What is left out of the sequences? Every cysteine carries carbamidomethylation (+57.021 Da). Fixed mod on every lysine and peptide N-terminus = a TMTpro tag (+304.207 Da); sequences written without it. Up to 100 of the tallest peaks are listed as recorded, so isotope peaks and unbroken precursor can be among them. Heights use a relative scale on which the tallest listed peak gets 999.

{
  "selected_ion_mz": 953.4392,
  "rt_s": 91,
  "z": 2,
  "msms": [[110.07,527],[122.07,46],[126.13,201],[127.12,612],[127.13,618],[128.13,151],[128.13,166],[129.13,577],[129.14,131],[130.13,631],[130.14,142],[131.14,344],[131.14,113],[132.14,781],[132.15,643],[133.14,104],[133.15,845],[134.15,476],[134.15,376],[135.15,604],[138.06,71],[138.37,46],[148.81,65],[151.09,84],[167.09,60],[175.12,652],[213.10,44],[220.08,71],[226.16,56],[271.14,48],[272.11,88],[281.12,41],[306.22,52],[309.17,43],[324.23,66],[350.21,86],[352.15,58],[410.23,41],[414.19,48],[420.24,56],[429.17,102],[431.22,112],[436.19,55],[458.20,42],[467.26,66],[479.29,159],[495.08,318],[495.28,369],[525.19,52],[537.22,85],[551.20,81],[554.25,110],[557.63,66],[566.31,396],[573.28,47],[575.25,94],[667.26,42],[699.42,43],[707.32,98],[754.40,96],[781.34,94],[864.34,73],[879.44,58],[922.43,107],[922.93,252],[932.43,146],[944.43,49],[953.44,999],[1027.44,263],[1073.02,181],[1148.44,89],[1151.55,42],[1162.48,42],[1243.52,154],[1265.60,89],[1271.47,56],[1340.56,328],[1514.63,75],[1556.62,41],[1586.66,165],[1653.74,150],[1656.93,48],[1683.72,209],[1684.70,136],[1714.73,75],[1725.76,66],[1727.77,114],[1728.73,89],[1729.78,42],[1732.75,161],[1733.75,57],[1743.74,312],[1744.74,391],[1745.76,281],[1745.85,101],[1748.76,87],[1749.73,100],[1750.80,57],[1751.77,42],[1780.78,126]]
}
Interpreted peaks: 126.13 tag reporter; 127.12 tag reporter; 127.13 tag reporter; 128.13 tag reporter; 128.13 tag reporter; 129.13 tag reporter; 129.14 tag reporter; 130.13 tag reporter; 130.14 tag reporter; 131.14 tag reporter; 131.14 tag reporter; 132.14 tag reporter; 132.15 tag reporter; 133.14 tag reporter; 133.15 tag reporter; 134.15 tag reporter; 134.15 tag reporter; 135.15 tag reporter; 175.12 y1; 352.15 STY internal; 436.19 y3-NH3; 479.29 b2; 537.22 y4-NH3; 554.25 y4; 566.31 b3; 879.44 b6; 944.43 precursor-H2O 2+; 953.44 precursor 2+; 1027.44 y9; 1151.55 b9; 1243.52 y11; 1265.60 b10; 1340.56 y12; 1514.63 y14; 1714.73 b14-NH3
Leading candidate: SSSPSEQGSNSTYDR
Assignment confidence: 0.99
Modifications: only the fixed ones
Intensity explained: 61%
From protein: Discoidin domain-containing receptor 2 (DDR2, Q16832)
Position in protein: 459-473
Measured neutral mass: 1904.864 Da
Stretches of unproven order: S5-E6, Q7-S9, T12-D14

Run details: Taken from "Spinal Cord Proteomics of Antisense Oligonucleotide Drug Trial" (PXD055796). Organism: Homo sapiens. Recorded for this sample: run type: fraction series; material: spinal cord tissue; extract: high-pH reversed-phase peptide fraction; fraction: 23. The proteins underwent trypsin digestion. Instrument used: Orbitrap Astral. Fragmentation used: HCD.